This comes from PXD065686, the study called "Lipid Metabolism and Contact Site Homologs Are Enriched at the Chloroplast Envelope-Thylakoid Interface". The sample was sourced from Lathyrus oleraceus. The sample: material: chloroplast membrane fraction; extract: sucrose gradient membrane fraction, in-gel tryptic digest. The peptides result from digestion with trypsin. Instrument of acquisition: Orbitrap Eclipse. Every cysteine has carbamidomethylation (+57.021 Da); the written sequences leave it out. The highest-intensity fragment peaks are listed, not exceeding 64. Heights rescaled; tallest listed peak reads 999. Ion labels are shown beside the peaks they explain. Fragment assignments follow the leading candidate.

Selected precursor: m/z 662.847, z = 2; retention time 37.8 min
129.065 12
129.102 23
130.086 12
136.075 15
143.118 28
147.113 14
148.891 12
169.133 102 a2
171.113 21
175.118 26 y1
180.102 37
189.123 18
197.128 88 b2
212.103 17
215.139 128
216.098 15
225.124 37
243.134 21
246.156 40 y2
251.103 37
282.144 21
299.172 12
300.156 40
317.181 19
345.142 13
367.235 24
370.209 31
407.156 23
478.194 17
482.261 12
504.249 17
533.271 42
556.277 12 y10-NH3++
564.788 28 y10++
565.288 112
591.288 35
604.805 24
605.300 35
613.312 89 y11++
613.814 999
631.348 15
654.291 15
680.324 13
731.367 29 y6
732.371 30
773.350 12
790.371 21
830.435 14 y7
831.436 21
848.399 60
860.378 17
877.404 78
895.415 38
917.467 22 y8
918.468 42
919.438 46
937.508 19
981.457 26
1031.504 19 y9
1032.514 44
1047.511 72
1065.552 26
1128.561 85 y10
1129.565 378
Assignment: VPPNSVNLEEAR
Chance of being right: 99%
Chemical formula: C56H93N17O20
Source protein: NADH dehydrogenase [ubiquinone] 1 alpha subcomplex subunit 6 (KIW84_044824, A0A9D4XIP4)
Protein positions: 10-21
Species: Pisum sativum
Observed mass: 1323.679 Da
Residues whose order the peaks leave open: N7-E10